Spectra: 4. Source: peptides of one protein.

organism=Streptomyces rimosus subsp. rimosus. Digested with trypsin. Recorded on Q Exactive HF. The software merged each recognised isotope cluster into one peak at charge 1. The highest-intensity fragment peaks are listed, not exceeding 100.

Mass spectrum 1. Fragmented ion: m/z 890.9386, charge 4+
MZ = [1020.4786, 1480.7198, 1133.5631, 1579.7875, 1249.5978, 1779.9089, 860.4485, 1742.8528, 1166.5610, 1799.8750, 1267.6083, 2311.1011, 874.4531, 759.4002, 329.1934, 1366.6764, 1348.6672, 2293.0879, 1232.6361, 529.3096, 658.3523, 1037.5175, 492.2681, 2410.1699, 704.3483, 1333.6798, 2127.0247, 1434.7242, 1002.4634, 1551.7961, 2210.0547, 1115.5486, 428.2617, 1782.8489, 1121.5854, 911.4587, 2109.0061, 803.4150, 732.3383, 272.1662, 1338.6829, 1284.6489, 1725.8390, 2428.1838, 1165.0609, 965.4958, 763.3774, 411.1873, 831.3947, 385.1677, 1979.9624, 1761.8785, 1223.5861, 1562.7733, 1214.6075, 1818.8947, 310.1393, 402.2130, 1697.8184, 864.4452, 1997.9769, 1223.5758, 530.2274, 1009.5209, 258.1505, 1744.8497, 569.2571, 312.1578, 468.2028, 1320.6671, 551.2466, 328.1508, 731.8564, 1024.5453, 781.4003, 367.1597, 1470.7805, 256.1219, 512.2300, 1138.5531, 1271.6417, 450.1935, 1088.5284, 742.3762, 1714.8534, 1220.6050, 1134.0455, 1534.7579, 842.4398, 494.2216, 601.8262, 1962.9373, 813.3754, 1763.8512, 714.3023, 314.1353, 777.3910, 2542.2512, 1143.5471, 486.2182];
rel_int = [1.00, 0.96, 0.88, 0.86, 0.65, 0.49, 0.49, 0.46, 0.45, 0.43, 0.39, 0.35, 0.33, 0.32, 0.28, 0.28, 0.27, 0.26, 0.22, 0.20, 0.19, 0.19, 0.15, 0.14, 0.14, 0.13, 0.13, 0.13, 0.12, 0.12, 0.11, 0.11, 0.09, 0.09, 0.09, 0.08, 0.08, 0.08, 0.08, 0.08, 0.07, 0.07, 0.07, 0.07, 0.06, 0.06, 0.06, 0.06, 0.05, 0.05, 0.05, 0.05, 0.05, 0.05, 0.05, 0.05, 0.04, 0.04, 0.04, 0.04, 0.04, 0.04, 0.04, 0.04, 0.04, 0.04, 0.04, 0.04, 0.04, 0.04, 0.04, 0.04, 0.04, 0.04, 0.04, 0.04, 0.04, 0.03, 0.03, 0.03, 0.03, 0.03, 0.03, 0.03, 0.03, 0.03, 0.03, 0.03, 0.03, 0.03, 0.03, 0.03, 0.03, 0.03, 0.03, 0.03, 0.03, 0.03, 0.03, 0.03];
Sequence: TRPHPDVAYETVNVYGPTETTVLC(cam)TTETVGPR, 99%
Peak annotations: 310.14 -> int(PTE-H2O), 312.16 -> int(PDV), 328.15 -> int(PTE), 329.19 -> y(3), 402.21 -> b(7)(2+), 428.26 -> y(4), 492.27 -> b(4), 529.31 -> y(5), 658.35 -> y(6), 704.35 -> b(6), 731.86 -> b(13)-H2O(2+), 742.38 -> y(7)-NH3, 759.40 -> y(7), 803.42 -> b(7), 842.44 -> y(8)-H2O, 860.45 -> y(8), 874.45 -> b(8), 1002.46 -> y(9)-H2O, 1009.52 -> a(9), 1020.48 -> y(9), 1037.52 -> b(9), 1115.55 -> y(10)-H2O, 1133.56 -> y(10), 1165.06 -> b(21)(2+), 1166.56 -> b(10), 1232.64 -> y(11), 1249.60 -> b(11)-H2O, 1267.61 -> b(11), 1333.68 -> y(12), 1338.68 -> a(12), 1348.67 -> b(12)-H2O, 1366.68 -> b(12), 1434.72 -> y(13), 1480.72 -> b(13), 1551.80 -> a(14), 1562.77 -> b(14)-NH3, 1579.79 -> b(14), 1714.85 -> a(15), 1725.84 -> b(15)-NH3, 1742.85 -> b(15), 1744.85 -> y(16)-NH3, 1761.88 -> y(16), 1782.85 -> b(16)-NH3, 1799.88 -> b(16), 1818.89 -> y(17), 1979.96 -> b(18)-H2O, 1997.98 -> b(18), 2109.01 -> b(19)-H2O, 2127.02 -> b(19), 2210.05 -> b(20)-H2O, 2311.10 -> b(21)-H2O, 2410.17 -> b(22)-H2O, 2428.18 -> b(22)

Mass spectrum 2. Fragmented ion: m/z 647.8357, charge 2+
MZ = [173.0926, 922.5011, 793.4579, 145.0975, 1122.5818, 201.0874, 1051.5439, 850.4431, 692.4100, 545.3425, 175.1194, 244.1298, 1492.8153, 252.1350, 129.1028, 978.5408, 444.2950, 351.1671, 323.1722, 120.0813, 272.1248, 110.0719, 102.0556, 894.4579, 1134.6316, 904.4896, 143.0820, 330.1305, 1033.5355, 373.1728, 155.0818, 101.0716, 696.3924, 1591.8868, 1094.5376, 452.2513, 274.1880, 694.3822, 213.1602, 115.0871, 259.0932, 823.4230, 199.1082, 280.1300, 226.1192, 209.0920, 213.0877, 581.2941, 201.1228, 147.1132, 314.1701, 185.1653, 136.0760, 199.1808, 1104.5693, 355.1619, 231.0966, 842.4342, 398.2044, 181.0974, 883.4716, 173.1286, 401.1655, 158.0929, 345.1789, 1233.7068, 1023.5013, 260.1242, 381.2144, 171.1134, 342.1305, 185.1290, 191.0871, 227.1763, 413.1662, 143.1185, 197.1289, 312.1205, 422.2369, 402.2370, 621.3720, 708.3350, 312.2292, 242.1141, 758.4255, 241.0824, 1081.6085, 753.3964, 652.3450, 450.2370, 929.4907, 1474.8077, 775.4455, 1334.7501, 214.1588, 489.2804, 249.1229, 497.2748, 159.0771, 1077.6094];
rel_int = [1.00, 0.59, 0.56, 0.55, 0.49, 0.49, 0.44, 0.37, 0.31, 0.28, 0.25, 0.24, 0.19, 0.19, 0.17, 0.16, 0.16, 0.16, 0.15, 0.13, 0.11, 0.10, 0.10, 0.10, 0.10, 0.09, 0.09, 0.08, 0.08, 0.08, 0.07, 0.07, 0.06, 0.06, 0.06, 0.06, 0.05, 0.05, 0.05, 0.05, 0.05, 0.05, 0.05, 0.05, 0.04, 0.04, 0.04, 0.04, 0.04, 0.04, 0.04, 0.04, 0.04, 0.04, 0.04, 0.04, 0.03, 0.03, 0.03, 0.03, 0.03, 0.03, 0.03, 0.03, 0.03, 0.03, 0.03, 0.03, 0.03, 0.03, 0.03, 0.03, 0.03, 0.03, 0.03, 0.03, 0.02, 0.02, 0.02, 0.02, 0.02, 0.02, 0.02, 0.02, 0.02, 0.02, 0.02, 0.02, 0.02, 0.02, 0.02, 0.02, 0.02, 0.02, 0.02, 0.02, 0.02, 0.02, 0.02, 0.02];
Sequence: TAAEETFTGLVR, 99%
Peak annotations: 102.06 -> imm E, 115.09 -> int(AA-CO), 120.08 -> imm F, 143.08 -> int(AA), 143.12 -> int(GL-CO), 145.10 -> a(2), 155.08 -> b(2)-H2O, 158.09 -> y(1)-NH3, 159.08 -> int(TG), 171.11 -> int(GL), 173.09 -> b(2), 175.12 -> y(1), 185.17 -> int(LV-CO), 201.09 -> int(AE), 213.09 -> int(ET-H2O), 213.16 -> int(LV), 226.12 -> b(3)-H2O, 231.10 -> int(ET), 241.08 -> int(EE-H2O), 244.13 -> b(3), 249.12 -> int(TF), 259.09 -> int(EE), 272.12 -> int(AAE), 274.19 -> y(2), 312.12 -> int(AEE-H2O), 330.13 -> int(AEE), 345.18 -> a(4), 355.16 -> b(4)-H2O, 373.17 -> b(4), 401.17 -> int(AAEE), 444.30 -> y(4), 545.34 -> y(5), 692.41 -> y(6), 775.45 -> y(7)-H2O, 793.46 -> y(7), 904.49 -> y(8)-H2O, 922.50 -> y(8), 1033.54 -> y(9)-H2O, 1051.54 -> y(9), 1104.57 -> y(10)-H2O, 1122.58 -> y(10)

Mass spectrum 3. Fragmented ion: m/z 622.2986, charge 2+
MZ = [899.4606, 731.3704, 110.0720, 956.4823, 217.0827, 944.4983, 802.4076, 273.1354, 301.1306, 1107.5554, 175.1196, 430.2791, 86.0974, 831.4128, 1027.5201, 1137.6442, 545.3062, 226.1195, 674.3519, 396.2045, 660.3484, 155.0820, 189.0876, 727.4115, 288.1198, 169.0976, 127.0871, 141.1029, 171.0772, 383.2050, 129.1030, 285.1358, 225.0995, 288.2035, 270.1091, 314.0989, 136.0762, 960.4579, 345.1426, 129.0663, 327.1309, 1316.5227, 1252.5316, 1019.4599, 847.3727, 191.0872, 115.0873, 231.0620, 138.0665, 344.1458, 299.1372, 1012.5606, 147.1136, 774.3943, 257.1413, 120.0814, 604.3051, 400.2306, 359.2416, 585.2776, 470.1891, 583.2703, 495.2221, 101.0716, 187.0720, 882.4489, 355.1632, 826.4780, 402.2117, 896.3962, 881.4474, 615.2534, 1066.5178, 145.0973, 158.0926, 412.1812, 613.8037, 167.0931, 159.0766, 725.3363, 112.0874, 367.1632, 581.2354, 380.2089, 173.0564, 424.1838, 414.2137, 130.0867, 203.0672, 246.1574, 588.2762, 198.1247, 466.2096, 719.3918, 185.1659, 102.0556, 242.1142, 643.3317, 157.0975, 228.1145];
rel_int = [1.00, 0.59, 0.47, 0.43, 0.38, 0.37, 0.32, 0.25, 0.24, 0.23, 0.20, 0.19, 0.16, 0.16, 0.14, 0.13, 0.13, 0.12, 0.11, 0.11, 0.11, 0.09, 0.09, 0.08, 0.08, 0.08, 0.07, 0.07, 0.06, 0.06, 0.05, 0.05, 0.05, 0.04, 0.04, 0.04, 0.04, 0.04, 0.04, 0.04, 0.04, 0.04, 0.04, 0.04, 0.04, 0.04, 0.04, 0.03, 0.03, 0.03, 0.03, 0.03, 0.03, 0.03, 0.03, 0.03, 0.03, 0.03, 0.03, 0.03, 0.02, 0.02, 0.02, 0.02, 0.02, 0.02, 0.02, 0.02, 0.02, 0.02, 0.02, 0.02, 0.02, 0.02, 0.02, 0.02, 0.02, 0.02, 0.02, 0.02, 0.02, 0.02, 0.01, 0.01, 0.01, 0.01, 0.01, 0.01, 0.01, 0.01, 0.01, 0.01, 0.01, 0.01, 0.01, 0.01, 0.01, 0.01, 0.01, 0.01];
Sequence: TDAGPAGEDAAIR, 99%
Peak annotations: 86.10 -> imm L/I, 101.07 -> int(AG-CO), 102.06 -> imm E, 112.09 -> imm R-NH3, 127.09 -> int(GP-CO), 129.07 -> int(AG), 141.10 -> int(PA-CO), 155.08 -> int(GP), 158.09 -> y(1)-NH3, 159.08 -> int(DA-CO), 169.10 -> int(PA), 175.12 -> y(1), 187.07 -> int(DA), 189.09 -> a(2), 217.08 -> b(2), 226.12 -> int(AGP), 270.11 -> b(3)-H2O, 288.12 -> b(3), 288.20 -> y(2), 327.13 -> b(4)-H2O, 345.14 -> b(4), 355.16 -> int(PAGE), 359.24 -> y(3), 424.18 -> b(5)-H2O, 430.28 -> y(4), 470.19 -> int(PAGED), 495.22 -> b(6)-H2O, 545.31 -> y(5), 674.35 -> y(6), 731.37 -> y(7), 802.41 -> y(8), 881.45 -> y(9)-H2O, 882.45 -> y(9)-H2O isotope, 899.46 -> y(9), 956.48 -> y(10), 1027.52 -> y(11)

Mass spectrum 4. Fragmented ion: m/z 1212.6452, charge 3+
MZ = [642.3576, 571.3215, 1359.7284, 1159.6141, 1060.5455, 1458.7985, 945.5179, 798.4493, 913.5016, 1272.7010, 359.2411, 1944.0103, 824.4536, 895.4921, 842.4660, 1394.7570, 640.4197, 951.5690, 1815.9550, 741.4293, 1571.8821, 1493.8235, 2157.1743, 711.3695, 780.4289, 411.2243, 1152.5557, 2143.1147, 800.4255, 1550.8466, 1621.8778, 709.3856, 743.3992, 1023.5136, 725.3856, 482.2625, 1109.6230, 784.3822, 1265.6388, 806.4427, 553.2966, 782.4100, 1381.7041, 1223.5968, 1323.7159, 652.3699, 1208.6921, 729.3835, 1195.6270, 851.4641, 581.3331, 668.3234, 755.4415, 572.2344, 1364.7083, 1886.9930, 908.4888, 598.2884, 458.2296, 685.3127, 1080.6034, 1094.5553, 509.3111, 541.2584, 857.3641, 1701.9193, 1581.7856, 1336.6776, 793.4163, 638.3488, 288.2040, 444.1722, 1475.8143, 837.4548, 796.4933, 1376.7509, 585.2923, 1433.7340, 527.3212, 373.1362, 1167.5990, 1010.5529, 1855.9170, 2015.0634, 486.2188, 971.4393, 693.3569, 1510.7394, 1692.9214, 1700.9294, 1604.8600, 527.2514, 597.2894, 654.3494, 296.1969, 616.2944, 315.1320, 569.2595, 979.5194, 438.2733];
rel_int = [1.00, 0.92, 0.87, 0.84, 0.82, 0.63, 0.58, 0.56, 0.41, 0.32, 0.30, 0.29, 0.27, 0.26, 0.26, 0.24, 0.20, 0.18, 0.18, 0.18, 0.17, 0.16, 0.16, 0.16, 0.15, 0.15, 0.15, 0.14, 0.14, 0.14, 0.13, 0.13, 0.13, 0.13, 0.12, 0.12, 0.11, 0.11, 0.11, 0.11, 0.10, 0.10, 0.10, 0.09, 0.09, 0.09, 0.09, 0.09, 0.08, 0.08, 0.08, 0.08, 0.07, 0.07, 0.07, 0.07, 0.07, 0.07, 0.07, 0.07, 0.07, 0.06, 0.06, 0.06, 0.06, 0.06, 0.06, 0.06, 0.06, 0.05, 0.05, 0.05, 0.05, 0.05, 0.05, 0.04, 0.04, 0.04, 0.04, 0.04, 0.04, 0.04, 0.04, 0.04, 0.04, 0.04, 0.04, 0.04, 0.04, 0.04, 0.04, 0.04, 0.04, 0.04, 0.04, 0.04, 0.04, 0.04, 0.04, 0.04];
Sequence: ALIGTADTVAPVVDAVGAAGADEIVSLVDFGVAPDALR, 99%
Peak annotations: 288.20 -> y(2), 296.20 -> int(PVV), 315.13 -> int(AGAD), 359.24 -> y(3), 373.14 -> int(GADE), 411.22 -> int(PVVD), 438.27 -> b(5)-H2O, 482.26 -> int(PVVDA), 509.31 -> b(6)-H2O, 527.32 -> b(6), 571.32 -> y(5), 581.33 -> int(PVVDAV), 725.39 -> b(8)-H2O, 741.43 -> y(7), 743.40 -> b(8), 798.45 -> y(8), 824.45 -> b(9)-H2O, 842.47 -> b(9), 895.49 -> b(10)-H2O, 908.49 -> y(17)(2+), 913.50 -> b(10), 945.52 -> y(9), 1010.55 -> b(11), 1060.55 -> y(10), 1109.62 -> b(12), 1159.61 -> y(11), 1208.69 -> b(13), 1272.70 -> y(12), 1323.72 -> b(14), 1359.73 -> y(13), 1376.75 -> b(15)-H2O, 1394.76 -> b(15), 1458.80 -> y(14), 1475.81 -> b(16)-H2O, 1493.82 -> b(16), 1550.85 -> b(17), 1571.88 -> y(15), 1621.88 -> b(18), 1692.92 -> b(19), 1700.93 -> y(16), 1701.92 -> y(16) isotope, 1815.96 -> y(17), 1886.99 -> y(18), 1944.01 -> y(19), 2015.06 -> y(20), 2143.11 -> y(22)

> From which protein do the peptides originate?
Linear gramicidin synthase subunit B (lgrB1, A0ABY3YSQ8).